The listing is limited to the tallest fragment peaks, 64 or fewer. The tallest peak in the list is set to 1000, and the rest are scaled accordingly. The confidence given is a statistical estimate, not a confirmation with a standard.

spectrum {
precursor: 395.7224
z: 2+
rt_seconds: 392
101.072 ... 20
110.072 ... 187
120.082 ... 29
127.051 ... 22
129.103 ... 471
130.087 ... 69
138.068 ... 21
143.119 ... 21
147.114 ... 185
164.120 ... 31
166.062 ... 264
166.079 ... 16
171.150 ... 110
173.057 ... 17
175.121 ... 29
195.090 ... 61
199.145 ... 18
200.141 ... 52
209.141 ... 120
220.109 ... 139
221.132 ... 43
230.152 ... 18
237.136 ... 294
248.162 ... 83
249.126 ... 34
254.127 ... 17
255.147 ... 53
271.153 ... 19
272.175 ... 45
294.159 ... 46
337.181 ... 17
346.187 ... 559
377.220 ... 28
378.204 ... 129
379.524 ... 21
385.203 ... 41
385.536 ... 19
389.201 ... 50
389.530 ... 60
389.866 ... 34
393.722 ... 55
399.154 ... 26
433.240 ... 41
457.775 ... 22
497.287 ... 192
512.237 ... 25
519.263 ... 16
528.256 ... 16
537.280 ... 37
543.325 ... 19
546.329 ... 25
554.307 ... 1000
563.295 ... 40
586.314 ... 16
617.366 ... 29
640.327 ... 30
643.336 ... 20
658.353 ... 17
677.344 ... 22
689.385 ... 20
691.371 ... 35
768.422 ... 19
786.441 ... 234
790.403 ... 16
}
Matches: {"VHGPQPR": "high"}
Monoisotopic mass: 789.4246 Da
Explained intensity: 49%
Backbone bonds with an ion: 5 of 6
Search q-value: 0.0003
Measured neutral mass: 789.430 Da
Order taken from the database: P4-Q5
Matched peaks: 101.072 immonium Q, 110.072 immonium H, 175.121 y(1), 195.090 int HG, 209.141 a(2), 237.136 b(2), 255.147 y(2)-NH3, 272.175 y(2), 294.159 b(3), 346.187 y(6)++, 497.287 y(4), 537.280 y(5)-NH3, 554.307 y(5), 691.371 y(6)

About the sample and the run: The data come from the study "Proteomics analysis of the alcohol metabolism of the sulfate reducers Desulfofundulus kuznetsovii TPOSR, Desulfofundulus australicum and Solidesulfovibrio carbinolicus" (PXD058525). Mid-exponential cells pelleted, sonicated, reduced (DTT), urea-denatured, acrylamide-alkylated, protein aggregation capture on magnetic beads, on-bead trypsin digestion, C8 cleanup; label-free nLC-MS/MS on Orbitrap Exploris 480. Proteins were subjected to digestion with trypsin. The spectra come from Orbitrap Exploris 480, and fragmentation was by HCD.